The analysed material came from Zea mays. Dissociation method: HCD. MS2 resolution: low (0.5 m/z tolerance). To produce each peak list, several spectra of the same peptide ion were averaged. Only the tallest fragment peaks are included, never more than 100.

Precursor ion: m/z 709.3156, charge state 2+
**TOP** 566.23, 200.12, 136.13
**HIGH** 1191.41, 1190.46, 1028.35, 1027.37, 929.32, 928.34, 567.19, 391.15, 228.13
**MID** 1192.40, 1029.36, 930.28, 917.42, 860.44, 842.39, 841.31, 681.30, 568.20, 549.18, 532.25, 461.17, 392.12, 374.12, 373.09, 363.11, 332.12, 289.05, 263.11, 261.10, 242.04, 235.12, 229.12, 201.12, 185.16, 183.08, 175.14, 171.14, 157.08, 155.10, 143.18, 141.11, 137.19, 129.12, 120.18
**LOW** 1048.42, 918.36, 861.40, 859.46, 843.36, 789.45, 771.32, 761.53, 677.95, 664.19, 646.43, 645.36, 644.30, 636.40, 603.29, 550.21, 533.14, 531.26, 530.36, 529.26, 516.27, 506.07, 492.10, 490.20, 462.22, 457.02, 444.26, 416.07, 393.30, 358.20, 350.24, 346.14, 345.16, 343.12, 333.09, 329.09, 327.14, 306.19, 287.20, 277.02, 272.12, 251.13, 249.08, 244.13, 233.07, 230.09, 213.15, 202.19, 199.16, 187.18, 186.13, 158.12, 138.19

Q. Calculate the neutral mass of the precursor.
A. 1416.617 Da, from (m/z − 1.00728) × 2.

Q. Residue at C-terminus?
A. The residue is arginine (R).

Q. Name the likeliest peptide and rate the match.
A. NLYVSC[+57.0215]DPYMR
Posterior probability: 99%

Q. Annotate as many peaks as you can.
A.
566.23  y4
200.12  a2
136.13  imm(Y)
928.34  y7
391.15  b3
1027.37  y8
567.19  y4 isotope
228.13  b2
1190.46  y9
929.32  y7 isotope
1028.35  y8 isotope
1191.41  y9 isotope
175.14  y1
549.18  y4-NH3
392.12  b3 isotope
332.12  y5-H2O^2
841.31  y6
157.08  y1-H2O
374.12  b3-NH3
363.11  a3
681.30  y5
842.39  y6 isotope
373.09  b3-H2O
550.21  y4-NH3 isotope
306.19  y2
490.20  b4

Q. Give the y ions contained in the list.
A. y1, y2, y4, y5, y6, y7, y8 and y9.

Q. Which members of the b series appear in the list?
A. b2, b3 and b4.

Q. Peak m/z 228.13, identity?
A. Identity of m/z 228.13: b2 - the first 2 residues (NL), charge 1+.